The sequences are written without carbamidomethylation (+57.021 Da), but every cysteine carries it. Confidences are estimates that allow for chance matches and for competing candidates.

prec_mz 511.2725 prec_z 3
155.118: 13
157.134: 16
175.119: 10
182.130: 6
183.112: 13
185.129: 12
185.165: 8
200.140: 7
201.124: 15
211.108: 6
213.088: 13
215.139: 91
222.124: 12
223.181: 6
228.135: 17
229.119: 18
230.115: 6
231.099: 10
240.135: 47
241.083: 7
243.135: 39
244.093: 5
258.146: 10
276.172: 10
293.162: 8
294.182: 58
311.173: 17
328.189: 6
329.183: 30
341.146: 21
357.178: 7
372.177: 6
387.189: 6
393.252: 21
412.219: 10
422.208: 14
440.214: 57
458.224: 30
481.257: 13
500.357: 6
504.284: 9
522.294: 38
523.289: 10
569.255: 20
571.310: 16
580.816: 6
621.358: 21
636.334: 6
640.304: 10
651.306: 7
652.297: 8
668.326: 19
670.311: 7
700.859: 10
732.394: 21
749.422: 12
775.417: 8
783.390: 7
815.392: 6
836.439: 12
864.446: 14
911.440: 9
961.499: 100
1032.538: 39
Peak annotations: y2 +FK at 294.182; y3 +V at 393.252; y4 +E at 522.294; y5 +V at 621.358; y6 +Q at 749.422; y7 +D at 864.446; y8 +P at 961.499; y8^2 at 481.257; y9 +A at 1032.538; y10^2 +K at 580.816; b2 +LE at 243.135; b3 +E at 372.177; b5 +KA at 571.310; b7 +PD at 783.390; y2-H2O at 276.172; y4-H2O at 504.284; y6-NH3 at 732.394; y11-H2O^2 at 636.334; y12-H2O^2 at 700.859; a2 at 215.139; internal KA at 200.140; internal VE-CO at 201.124; internal VE-H2O at 211.108; internal PD at 213.088; internal QV at 228.135; internal VE at 229.119; internal EK-H2O at 240.135; internal DQ at 244.093; internal EK at 258.146; internal EKA-H2O at 311.173; internal VEV at 328.189; internal EKA at 329.183; internal PDQ at 341.146; internal QVE at 357.178; internal EEK at 387.189; internal KAPD at 412.219; internal PDQV at 440.214; internal EEKA at 458.224; internal PDQVE at 569.255; internal PDQVEV at 668.326
Best hit: LEEKAPDQVEVFK
Confidence: very strong
Mods: none | Molecular formula: C69H110N16O23 | Calculated mass: 1530.7930 Da | Share of listed intensity explained: 80% | Backbone bonds with an ion: 10 of 12 | Residues whose order the peaks leave open: L1-E2, F12-K13

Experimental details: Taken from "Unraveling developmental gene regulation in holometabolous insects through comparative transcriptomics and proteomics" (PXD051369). The sample derives from Bombyx mori. Recorded for this sample: material: whole animal; time: egg, freshly laid (white); stage: egg. Peptides were generated by digestion with trypsin. Spectra were acquired by HCD fragmentation; the instrument was Orbitrap Exploris 480.